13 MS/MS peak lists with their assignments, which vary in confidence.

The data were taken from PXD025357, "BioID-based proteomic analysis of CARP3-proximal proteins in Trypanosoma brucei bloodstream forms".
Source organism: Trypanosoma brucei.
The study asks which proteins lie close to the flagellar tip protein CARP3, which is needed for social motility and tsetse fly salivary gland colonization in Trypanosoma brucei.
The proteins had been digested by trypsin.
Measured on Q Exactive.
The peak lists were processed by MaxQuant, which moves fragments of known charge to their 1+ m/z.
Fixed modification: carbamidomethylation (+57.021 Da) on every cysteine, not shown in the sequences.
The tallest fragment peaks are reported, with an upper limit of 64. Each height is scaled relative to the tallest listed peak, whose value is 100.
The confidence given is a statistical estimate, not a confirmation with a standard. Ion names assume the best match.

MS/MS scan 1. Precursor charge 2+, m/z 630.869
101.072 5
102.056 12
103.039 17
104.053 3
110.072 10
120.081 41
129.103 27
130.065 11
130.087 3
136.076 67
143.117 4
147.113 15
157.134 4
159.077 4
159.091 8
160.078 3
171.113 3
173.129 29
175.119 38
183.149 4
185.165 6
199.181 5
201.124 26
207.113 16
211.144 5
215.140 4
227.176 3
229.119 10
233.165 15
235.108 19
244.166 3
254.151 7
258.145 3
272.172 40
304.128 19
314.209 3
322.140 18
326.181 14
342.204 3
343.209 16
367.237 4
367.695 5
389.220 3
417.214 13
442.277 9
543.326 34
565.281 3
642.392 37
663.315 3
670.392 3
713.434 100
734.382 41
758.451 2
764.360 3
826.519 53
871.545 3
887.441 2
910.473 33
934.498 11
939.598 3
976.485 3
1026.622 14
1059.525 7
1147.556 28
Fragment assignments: imm. Y = 136.076, internal AV-CO = 143.117, internal AS = 159.077, internal AV = 171.113, internal SL-CO = 173.129, y1 = 175.119, internal LL-CO = 199.181, internal SL = 201.124, a2 = 207.113, internal LL = 227.176, b2 = 235.108, b3-H2O = 304.128, internal SLL = 314.209, b3 = 322.140, y3-NH3 = 326.181, y3 = 343.209, b4-H2O = 417.214, y4 = 442.277, y5 = 543.326, y6 = 642.392, y7 = 713.434, y8 = 826.519, y9 = 939.598, y10 = 1026.622
Call: YASLLAVTVPAR [very high, 99%]
Calculated mass: 1259.7238 Da
Precursor neutral mass: 1259.723 Da

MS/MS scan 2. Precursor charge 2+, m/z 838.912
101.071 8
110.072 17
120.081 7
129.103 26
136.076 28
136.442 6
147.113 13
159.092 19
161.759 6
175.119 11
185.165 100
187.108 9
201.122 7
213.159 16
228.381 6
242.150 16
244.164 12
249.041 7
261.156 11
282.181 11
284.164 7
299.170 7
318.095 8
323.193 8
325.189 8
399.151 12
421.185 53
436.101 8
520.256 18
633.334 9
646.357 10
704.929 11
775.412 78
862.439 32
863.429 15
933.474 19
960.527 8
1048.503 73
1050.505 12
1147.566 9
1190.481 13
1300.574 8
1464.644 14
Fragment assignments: y1-H2O = 129.103, y1 = 147.113, a2 = 185.165, y2-NH3 = 187.108, b2 = 213.159, y3 = 261.156, y4 = 421.185, y5 = 520.256, y6 = 633.334, y9 = 862.439, y10 = 933.474, y11 = 1048.503, y12 = 1147.566, y15 = 1464.644
Call: LVDDSVDAGATLVCGGK [very high, 99%]
Calculated mass: 1675.8087 Da
Precursor neutral mass: 1675.809 Da

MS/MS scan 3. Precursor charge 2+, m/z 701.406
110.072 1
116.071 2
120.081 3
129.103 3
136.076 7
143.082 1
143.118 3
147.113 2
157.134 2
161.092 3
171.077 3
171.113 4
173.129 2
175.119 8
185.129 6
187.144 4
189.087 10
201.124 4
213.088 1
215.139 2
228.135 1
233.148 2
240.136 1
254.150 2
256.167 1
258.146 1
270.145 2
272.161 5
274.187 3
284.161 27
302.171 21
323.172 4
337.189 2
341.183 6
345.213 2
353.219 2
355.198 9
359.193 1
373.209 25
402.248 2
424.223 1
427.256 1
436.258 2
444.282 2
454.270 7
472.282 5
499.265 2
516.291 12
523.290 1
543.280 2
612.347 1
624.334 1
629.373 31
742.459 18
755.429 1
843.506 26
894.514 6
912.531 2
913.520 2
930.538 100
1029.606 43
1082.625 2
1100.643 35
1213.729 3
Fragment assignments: internal AV-CO = 143.118, internal IA-CO = 157.134, a2 = 161.092, b2-H2O = 171.077, internal AV = 171.113, internal SI-CO = 173.129, y1 = 175.119, internal IA = 185.129, internal TI-CO = 187.144, b2 = 189.087, internal SI = 201.124, internal TI = 215.139, internal IN = 228.135, internal AVS-H2O = 240.136, internal SIA-H2O = 254.150, internal AVS = 258.146, internal SIA = 272.161, y2 = 274.187, b3-H2O = 284.161, b3 = 302.171, a4 = 345.213, b4-H2O = 355.198, internal AVST = 359.193, b4 = 373.209, y3 = 402.248, a5 = 444.282, b5-H2O = 454.270, b5 = 472.282, y4-NH3 = 499.265, y4 = 516.291, y5-NH3 = 612.347, y5 = 629.373, y6 = 742.459, b8-H2O = 755.429, y7 = 843.506, y8-H2O = 912.531, y8 = 930.538, y9 = 1029.606, y10-H2O = 1082.625, y10 = 1100.643, y11 = 1213.729
Call: TSIAVSTIINQVR [very high, 99%]
Calculated mass: 1400.7987 Da
Precursor neutral mass: 1400.797 Da

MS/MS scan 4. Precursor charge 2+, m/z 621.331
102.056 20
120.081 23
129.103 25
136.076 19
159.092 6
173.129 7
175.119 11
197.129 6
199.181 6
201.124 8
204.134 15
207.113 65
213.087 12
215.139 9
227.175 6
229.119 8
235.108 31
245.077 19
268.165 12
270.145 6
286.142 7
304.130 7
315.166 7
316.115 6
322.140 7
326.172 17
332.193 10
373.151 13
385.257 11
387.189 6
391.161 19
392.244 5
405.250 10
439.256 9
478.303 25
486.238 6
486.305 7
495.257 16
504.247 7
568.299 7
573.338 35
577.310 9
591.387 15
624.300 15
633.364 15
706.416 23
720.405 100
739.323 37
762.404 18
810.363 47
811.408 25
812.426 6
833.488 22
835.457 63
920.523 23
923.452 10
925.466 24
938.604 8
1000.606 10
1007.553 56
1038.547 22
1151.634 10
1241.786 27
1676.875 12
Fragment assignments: imm. F = 120.081, y1 = 175.119, a2 = 207.113, b2 = 235.108, internal STP = 286.142, b3-H2O = 304.130, b3 = 322.140, y3 = 385.257, b4-H2O = 391.161, y4 = 486.305, b5-H2O = 504.247, y5 = 573.338, y6 = 720.405, y7 = 833.488, y8 = 920.523, y9 = 1007.553
Call: SFSSIFSTPLR [very high, 99%]
Calculated mass: 1240.6452 Da
Precursor neutral mass: 1240.647 Da

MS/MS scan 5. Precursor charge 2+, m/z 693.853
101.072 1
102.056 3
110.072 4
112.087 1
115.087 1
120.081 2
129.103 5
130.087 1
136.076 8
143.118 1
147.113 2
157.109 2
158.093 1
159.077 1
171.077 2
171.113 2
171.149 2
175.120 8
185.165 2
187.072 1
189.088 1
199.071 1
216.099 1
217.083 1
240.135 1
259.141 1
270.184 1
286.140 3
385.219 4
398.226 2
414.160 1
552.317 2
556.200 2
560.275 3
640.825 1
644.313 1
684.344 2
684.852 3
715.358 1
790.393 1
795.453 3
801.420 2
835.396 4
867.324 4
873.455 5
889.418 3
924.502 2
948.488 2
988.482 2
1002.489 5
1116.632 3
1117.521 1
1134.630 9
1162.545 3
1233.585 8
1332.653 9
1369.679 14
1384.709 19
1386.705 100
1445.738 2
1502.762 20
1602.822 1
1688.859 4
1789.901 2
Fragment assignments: imm. E = 102.056, imm. R-NH3 = 112.087, imm. Y = 136.076, y1-H2O = 157.109, y1-NH3 = 158.093, y1 = 175.120, y2-NH3 = 259.141, b3 = 385.219, y4 = 552.317, parent-H2O 2+ = 684.852, b7 = 835.396, b8 = 948.488, y8 = 1002.489, y9 = 1117.521, parent = 1386.705
Call: RLDSYAEIYTR [high, 90%]
Calculated mass: 1385.6939 Da
Precursor neutral mass: 1385.691 Da

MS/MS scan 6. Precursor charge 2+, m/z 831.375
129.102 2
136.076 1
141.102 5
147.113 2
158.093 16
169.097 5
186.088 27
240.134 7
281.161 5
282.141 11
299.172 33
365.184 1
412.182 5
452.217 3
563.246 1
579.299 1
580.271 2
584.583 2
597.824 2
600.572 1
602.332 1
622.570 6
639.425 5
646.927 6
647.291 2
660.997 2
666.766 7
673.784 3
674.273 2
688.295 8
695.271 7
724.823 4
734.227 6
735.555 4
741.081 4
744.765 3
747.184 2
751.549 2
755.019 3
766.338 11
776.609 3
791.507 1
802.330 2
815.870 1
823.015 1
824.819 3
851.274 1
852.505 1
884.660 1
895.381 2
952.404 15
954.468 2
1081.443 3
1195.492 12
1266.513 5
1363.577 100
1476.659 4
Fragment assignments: y1-H2O = 129.102, internal PA-CO = 141.102, y1 = 147.113, a2 = 158.093, internal PA = 169.097, b2 = 186.088, b3-H2O = 281.161, b3-NH3 = 282.141, b3 = 299.172, y3 = 365.184, internal PANE = 412.182, y4 = 452.217, y5-NH3 = 563.246, y5 = 580.271, y13-NH3 2+ = 673.784, y7 = 766.338, y8 = 895.381, y9 = 952.404, y10 = 1081.443, y11 = 1195.492, y12 = 1266.513, y13 = 1363.577, y14 = 1476.659
Call: NALPANEGEGEQSSMK [very high, 99%]
Calculated mass: 1660.7363 Da
Precursor neutral mass: 1660.735 Da

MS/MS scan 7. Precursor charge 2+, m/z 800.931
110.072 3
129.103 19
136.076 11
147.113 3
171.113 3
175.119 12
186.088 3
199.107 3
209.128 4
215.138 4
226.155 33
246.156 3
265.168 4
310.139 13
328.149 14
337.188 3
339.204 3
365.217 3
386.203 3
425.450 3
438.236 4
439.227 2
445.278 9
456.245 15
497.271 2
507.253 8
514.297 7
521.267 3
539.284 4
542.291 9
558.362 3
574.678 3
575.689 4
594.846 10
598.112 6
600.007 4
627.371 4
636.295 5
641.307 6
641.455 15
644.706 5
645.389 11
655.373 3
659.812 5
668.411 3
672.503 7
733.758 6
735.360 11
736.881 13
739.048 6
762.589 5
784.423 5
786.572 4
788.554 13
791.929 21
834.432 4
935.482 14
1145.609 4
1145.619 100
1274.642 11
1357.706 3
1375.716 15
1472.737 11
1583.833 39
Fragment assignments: internal PT-CO = 171.113, y1 = 175.119, internal PT = 199.107, b2-NH3 = 209.128, internal IT = 215.138, b2 = 226.155, internal PTE-H2O = 310.139, internal PTE = 328.149, b4-H2O = 438.236, b4 = 456.245, y5 = 507.253, y6 = 636.295, y7 = 735.360, y14 2+ = 736.881, parent-H2O 2+ = 791.929, y8 = 834.432, y9 = 935.482, y11 = 1145.619, y12 = 1274.642, y13-H2O = 1357.706, y13 = 1375.716, y14 = 1472.737
Call: KPTEPITVVETSSGR [very high, 99%]
Calculated mass: 1599.8468 Da
Precursor neutral mass: 1599.847 Da

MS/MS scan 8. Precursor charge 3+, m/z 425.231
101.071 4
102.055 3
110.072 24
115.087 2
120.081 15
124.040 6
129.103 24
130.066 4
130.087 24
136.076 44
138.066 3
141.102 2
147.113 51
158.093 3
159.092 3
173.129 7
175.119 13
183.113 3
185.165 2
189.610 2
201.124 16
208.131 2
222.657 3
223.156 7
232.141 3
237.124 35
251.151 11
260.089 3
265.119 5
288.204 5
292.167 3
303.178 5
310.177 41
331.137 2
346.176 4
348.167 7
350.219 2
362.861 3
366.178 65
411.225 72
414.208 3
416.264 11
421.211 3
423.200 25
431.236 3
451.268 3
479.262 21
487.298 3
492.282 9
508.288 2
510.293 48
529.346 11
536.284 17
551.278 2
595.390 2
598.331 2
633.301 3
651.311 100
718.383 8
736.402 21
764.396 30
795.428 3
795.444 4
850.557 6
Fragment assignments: imm. H = 110.072, y1-H2O = 129.103, y1-NH3 = 130.087, imm. Y = 136.076, y1 = 147.113, a2 = 201.124, internal LH-CO = 223.156, internal TY-CO = 237.124, internal LH = 251.151, internal TY = 265.119, y2-H2O = 292.167, y2 = 310.177, b3-H2O = 348.167, b3 = 366.178, y3 = 411.225, internal HIGD = 423.200, a4 = 451.268, b4 = 479.262, y4-H2O = 492.282, a5 = 508.288, y4 = 510.293, b5 = 536.284, b6-H2O = 633.301, b6 = 651.311, a7 = 736.402, b7 = 764.396, y7 = 795.428
Call: DLHIGDIVTYK [very high, 99%]
Calculated mass: 1272.6714 Da
Precursor neutral mass: 1272.671 Da

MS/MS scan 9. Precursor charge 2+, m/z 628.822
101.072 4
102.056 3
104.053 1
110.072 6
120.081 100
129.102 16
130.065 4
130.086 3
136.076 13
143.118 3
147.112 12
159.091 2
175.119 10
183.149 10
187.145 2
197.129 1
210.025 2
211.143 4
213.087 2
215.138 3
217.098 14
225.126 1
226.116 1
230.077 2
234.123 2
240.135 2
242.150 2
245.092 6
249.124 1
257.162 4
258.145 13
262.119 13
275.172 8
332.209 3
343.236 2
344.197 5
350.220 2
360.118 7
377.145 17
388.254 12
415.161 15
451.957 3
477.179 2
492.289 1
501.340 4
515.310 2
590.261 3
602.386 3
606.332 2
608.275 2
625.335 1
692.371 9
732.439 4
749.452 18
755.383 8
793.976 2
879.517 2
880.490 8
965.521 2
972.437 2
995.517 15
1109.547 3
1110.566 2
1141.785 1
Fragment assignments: imm. Q = 101.072, imm. M = 104.053, imm. F = 120.081, y1-H2O = 129.102, y1-NH3 = 130.086, y1 = 147.112, internal TL-CO = 187.145, internal TL-H2O = 197.129, internal TL = 215.138, internal ND = 230.077, a2 = 234.123, internal LQ = 242.150, b2-NH3 = 245.092, internal FT = 249.124, y2-H2O = 257.162, y2-NH3 = 258.145, b2 = 262.119, y2 = 275.172, b3-NH3 = 360.118, b3 = 377.145, y3 = 388.254, y4 = 501.340, y5 = 602.386, y6-NH3 = 732.439, y6 = 749.452, y7 = 880.490, y8 = 995.517, y9 = 1109.547
Call: FNDMFTLLQK [very high, 99%]
Calculated mass: 1255.6271 Da
Precursor neutral mass: 1255.629 Da

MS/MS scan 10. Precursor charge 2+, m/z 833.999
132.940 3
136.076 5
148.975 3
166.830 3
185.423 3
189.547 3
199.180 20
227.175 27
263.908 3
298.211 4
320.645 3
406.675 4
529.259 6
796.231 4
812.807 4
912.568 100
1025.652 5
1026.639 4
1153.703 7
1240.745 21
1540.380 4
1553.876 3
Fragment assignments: a2 = 199.180, b2 = 227.175, b3 = 298.211, y8 = 912.568, y9 = 1025.652, y11 = 1153.703, y12 = 1240.745
Call: LLAESGAIPLIVLAMR [high, 90%]
Calculated mass: 1665.9851 Da
Precursor neutral mass: 1665.983 Da

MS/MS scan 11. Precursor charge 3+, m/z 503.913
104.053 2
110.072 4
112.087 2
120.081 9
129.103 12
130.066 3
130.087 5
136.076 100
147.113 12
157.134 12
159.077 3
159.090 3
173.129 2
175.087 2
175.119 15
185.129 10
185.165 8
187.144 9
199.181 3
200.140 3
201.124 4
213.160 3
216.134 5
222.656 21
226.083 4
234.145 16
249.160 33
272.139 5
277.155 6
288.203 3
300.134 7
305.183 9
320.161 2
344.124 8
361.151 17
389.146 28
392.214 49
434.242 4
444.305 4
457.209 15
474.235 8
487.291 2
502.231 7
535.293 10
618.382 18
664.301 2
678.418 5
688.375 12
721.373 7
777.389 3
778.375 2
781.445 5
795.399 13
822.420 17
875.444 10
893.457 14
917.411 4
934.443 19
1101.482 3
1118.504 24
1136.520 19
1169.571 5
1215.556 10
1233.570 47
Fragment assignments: imm. M = 104.053, imm. R-NH3 = 112.087, imm. Y = 136.076, imm. W = 159.090, y1 = 175.119, y3 2+ = 222.656, a2 = 249.160, b2 = 277.155, y3 = 444.305, y5 = 688.375, y8-H2O = 1118.504, y8 = 1136.520, y9-CH4SO = 1169.571, y9-H2O = 1215.556, y9 = 1233.570
Call: YLPWM[Oxidation]DEDIRR [low, 50%]; else YLPW[Oxidation]MDEDIRR [low, 40%]
The fragments leave the site open.
Precursor neutral mass: 1508.717 Da

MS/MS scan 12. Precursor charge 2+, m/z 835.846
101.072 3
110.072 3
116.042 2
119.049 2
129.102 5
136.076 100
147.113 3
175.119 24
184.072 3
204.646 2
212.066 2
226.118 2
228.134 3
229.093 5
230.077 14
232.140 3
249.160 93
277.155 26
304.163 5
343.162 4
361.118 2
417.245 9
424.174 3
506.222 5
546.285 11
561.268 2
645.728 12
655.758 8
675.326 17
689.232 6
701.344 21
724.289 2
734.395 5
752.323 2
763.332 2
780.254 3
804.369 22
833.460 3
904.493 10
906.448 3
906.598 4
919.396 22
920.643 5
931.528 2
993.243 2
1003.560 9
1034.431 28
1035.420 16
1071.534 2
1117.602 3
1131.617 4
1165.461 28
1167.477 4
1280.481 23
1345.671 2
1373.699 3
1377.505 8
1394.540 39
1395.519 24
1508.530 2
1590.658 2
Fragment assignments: imm. Y = 136.076, y1 = 175.119, internal LN = 228.134, internal ND = 230.077, a2 = 249.160, b2 = 277.155, y2 = 304.163, internal LND = 343.162, internal NDM = 361.118, y3 = 417.245, b4 = 506.222, y4 = 546.285, y5 = 675.326, y6 = 804.369, y7 = 919.396, y8 = 1034.431, y9 = 1165.461, y10 = 1280.481, y11-NH3 = 1377.505, y11 = 1394.540
Call: YLNDMDDEEELER [very high, 99%]
Calculated mass: 1669.6777 Da
Precursor neutral mass: 1669.677 Da

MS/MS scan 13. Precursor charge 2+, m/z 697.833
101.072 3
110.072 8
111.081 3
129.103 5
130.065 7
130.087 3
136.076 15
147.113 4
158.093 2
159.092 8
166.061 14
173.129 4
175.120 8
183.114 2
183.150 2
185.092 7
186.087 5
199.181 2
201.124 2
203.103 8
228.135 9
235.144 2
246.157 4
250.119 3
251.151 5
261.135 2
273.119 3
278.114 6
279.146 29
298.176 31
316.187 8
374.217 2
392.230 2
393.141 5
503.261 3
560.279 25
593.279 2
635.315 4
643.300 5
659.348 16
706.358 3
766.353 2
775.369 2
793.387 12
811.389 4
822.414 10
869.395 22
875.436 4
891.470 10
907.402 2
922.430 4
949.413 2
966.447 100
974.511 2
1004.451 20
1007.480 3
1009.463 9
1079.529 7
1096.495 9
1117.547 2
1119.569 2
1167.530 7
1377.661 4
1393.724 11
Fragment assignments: y1-NH3 = 158.093, y1 = 175.120, b2 = 228.135, y5 = 635.315, y6 = 706.358, y7 = 793.387, y8 = 922.430, y9 = 1009.463, y10 = 1096.495, y11 = 1167.530
Call: LNASSESASMLER [high, 90%]
Calculated mass: 1393.6507 Da
Precursor neutral mass: 1393.651 Da